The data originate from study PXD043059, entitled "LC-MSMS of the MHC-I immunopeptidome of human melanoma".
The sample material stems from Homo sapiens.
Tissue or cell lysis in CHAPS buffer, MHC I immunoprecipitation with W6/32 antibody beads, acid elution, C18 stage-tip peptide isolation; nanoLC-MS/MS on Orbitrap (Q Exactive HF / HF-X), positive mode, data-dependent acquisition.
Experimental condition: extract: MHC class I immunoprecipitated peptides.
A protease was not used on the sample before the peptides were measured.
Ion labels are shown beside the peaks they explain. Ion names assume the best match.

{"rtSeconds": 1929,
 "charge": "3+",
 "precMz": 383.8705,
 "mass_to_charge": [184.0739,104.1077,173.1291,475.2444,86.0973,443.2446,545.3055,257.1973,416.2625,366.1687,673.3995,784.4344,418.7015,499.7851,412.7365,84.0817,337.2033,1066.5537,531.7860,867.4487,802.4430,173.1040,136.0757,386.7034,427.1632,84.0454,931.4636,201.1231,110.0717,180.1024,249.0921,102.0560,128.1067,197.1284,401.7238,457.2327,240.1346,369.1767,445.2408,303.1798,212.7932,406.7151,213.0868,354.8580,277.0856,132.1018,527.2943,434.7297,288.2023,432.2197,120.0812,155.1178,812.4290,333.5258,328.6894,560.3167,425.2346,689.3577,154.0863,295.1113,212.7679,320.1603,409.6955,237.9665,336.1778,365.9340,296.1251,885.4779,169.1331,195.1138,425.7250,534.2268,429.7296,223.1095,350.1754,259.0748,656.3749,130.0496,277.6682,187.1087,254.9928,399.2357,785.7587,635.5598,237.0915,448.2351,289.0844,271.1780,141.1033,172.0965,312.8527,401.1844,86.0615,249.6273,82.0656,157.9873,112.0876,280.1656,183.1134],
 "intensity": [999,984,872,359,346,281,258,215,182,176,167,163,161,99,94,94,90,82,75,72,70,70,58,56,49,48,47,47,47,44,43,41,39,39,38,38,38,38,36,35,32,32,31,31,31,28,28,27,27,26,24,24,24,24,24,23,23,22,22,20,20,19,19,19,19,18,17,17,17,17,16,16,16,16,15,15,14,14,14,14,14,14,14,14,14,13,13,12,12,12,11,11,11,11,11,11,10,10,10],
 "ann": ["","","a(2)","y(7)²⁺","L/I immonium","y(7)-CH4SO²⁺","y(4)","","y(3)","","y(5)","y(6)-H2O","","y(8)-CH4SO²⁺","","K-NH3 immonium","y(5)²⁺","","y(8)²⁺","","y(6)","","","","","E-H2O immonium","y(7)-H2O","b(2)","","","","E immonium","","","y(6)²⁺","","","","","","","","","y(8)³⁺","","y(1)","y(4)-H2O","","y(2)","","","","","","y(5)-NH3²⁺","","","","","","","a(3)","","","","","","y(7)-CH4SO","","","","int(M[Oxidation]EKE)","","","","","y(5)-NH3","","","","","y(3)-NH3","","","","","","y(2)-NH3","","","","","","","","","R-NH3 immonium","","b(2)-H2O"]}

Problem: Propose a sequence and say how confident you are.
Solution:
1) SLM[Oxidation]EKEQRL [0.99]